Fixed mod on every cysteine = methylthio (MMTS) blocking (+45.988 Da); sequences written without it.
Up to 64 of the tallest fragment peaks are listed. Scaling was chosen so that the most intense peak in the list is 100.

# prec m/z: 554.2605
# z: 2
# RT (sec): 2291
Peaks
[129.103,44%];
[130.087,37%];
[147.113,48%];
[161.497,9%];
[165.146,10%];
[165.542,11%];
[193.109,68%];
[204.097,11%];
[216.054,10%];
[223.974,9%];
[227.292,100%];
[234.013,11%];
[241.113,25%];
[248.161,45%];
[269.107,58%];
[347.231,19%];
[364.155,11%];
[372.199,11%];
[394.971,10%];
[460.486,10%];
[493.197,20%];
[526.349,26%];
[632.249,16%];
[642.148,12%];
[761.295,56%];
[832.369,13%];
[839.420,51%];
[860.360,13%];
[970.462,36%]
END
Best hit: HMSEFEVTK (confidence 0.99)
PTMs: none; Chemical formula: C48H74N12O16S; Error: -0.2 ppm; Explained intensity: 60%; Cleavages seen: 6 of 8; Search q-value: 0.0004; Residues whose order the peaks leave open: S3-F5
Assignments:
* 147.113 = y1
* 248.161 = y2
* 347.231 = y3
* 839.420 = y7
* 970.462 = y8
* 269.107 = b2
* 632.249 = b5
* 761.295 = b6
* 860.360 = b7
* 129.103 = y1-H2O
* 130.087 = y1-NH3
* 241.113 = a2
* 832.369 = a7
* 493.197 = int SEFE

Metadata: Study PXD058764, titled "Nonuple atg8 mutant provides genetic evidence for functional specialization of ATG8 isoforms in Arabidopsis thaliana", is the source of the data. This sample is of Arabidopsis thaliana origin. Conditions of this sample: strain: Col-0; material: seedlings, 7-day-old; extract: streptavidin pull-down of biotinylated proteins, on-bead trypsin digest. Proteolytic enzyme: trypsin. How were the spectra acquired? On Orbitrap Exploris 480, using HCD.